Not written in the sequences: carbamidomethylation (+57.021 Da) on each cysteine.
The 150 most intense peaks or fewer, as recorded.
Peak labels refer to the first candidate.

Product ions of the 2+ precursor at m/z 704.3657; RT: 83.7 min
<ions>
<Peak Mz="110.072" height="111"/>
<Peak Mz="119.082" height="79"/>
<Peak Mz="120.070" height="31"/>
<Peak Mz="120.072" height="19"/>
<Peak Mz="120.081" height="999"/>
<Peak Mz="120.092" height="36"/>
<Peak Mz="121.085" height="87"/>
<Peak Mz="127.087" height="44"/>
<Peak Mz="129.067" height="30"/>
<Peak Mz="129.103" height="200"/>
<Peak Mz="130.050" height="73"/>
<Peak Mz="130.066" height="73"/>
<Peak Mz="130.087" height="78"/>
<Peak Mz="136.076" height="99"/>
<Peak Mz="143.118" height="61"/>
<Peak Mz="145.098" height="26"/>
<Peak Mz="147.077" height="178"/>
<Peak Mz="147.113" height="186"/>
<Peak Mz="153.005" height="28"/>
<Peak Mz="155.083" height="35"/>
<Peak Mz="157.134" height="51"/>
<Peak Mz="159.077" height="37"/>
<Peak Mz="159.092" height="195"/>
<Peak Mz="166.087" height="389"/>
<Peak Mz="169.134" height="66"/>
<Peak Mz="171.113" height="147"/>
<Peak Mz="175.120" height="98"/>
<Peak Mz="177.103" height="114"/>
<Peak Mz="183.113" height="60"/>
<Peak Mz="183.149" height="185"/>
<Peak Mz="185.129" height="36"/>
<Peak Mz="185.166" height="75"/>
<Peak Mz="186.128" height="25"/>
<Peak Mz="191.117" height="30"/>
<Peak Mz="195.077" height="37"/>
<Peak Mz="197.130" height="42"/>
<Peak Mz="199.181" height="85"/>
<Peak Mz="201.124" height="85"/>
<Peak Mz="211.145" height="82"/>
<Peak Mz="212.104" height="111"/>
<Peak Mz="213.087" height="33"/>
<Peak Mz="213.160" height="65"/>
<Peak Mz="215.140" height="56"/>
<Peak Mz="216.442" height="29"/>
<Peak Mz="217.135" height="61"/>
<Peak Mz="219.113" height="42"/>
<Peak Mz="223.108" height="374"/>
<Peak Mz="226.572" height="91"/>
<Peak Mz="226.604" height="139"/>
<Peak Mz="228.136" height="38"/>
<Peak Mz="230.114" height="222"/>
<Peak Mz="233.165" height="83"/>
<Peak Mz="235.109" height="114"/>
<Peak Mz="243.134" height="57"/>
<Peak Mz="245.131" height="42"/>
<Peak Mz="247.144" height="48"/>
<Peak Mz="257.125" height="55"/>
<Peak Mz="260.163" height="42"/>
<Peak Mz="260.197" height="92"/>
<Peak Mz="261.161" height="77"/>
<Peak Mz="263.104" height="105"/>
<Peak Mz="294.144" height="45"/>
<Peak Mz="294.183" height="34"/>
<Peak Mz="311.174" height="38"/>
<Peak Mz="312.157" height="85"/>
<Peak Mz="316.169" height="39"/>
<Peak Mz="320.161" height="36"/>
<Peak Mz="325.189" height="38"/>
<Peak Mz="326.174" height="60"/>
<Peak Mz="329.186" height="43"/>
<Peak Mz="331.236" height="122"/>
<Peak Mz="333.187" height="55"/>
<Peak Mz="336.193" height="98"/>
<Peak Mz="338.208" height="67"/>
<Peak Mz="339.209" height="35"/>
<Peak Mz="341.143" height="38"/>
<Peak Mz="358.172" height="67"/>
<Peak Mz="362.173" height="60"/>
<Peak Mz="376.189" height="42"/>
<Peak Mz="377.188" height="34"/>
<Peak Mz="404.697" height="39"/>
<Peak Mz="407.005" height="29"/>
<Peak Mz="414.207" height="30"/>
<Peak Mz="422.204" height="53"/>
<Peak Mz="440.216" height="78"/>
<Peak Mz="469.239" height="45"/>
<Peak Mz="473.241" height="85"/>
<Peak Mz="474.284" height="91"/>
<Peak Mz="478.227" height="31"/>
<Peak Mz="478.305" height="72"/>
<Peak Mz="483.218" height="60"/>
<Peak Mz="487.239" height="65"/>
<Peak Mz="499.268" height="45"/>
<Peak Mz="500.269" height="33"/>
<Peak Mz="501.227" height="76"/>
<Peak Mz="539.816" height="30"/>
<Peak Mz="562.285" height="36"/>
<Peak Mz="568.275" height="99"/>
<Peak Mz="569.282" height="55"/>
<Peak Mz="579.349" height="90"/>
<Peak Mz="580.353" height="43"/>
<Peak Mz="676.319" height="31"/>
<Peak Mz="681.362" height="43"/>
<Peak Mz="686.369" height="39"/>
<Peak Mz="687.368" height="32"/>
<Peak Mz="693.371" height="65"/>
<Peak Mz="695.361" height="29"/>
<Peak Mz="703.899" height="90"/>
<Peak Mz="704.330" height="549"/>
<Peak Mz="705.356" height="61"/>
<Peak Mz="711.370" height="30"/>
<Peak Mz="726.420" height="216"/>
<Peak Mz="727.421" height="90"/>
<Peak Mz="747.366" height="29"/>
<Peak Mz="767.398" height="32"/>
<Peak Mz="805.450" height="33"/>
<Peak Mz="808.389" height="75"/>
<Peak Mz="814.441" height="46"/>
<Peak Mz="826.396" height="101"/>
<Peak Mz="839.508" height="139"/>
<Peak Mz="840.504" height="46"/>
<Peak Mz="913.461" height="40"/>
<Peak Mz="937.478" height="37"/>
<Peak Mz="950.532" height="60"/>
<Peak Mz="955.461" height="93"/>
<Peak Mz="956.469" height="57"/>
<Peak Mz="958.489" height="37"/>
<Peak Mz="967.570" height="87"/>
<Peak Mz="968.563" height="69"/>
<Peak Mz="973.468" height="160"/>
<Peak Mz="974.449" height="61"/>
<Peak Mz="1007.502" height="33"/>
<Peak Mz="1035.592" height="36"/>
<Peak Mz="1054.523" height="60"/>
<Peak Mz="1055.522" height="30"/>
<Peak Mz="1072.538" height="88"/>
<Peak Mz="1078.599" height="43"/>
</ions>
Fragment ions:
- 120.081: F immonium
- 121.085: F immonium isotope
- 166.087: y(1)
- 223.108: y(2)
- 325.189: internal NPI
- 326.174: internal PID
- 336.193: y(3)
- 362.173: internal DFV
- 376.189: internal IDF
- 404.697: b(7)-18(2+)
- 440.216: internal NPID
- 469.239: internal EKNP
- 473.241: internal PIDF
- 478.227: b(8)-18(2+)
- 483.218: b(4)-18
- 487.239: b(8)(2+)
- 501.227: b(4)
- 695.361: prec-18(2+)
- 711.370: b(6)
- 808.389: b(7)-18
- 826.396: b(7)
- 955.461: b(8)-18
- 956.469: b(8)-18 isotope
- 973.468: b(8)
- 1054.523: b(9)-18
- 1055.522: b(9)-18 isotope
- 1072.538: b(9)
Rank 1: EEKNPIDFVLGF, 99%
PTMs: none; Elemental formula: C66H98N14O20; Precursor mass error: +6.2 ppm; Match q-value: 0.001; Precursor neutral mass: 1406.717 Da; Specificity: one end was not made by the enzyme; Order not shown by the fragments: E1-N4, P5-I6

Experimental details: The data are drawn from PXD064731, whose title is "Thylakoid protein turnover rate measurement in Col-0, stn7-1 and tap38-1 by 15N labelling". The material is from Arabidopsis thaliana. Sample details: strain: Col-0; genotype: wild type; treatment: 15N metabolic labelling. The sample was digested using trypsin. The fragmentation method was HCD, and the measurements were made on Orbitrap Exploris 240.